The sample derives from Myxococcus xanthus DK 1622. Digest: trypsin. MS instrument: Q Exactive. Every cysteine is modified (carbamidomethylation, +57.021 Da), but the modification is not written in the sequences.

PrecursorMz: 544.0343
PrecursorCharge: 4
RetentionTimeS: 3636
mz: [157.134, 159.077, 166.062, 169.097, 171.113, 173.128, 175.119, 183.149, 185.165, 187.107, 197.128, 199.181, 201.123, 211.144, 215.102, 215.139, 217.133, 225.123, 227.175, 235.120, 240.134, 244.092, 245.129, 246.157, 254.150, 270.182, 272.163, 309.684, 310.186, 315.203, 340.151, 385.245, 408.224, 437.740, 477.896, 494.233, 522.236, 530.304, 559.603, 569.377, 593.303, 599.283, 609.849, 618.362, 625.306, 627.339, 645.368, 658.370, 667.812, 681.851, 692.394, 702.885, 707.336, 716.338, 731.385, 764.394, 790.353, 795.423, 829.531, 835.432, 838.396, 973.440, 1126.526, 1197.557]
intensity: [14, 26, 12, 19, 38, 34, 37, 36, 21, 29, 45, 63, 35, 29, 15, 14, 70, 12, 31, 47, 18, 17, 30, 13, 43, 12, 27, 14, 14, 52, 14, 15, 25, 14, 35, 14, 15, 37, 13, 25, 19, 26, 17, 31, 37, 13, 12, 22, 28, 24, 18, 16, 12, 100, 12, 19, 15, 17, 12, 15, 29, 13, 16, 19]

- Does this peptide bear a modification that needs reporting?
  No modification to report.

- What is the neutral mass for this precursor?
  Multiplying (m/z − 1.00728) by 4 gives a neutral mass of 2172.108 Da.

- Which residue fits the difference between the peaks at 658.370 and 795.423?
  With a residue mass of 137.059, histidine (H) matches the gap of 137.053.

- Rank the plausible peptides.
  1) ASILIPFPHATDDHQAVNAR (99%)

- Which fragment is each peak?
  b2 159.077 | y1 175.119 | y2 246.157 | b3-H2O 254.150 | b3 272.163 | b4 385.245 | y13³⁺ 477.896 | y5 530.304 | y11²⁺ 599.283 | y6 658.370 | y12²⁺ 667.812 | y13-H2O²⁺ 707.336 | y13²⁺ 716.338 | y7 795.423 | y15²⁺ 838.396 | y10 1126.526 | y11 1197.557

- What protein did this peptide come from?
  UDP-N-acetylglucosamine--N-acetylmuramyl-(pentapeptide) pyrophosphoryl-undecaprenol N-acetylglucosamine transferase (murG, Q1D0T0), residues 277 to 296.

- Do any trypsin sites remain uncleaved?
  No missed cleavages.

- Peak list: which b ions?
  b2, b3 and b4.

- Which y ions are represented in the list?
  y1, y2, y5, y6, y7, y10, y11, y12, y13 and y15.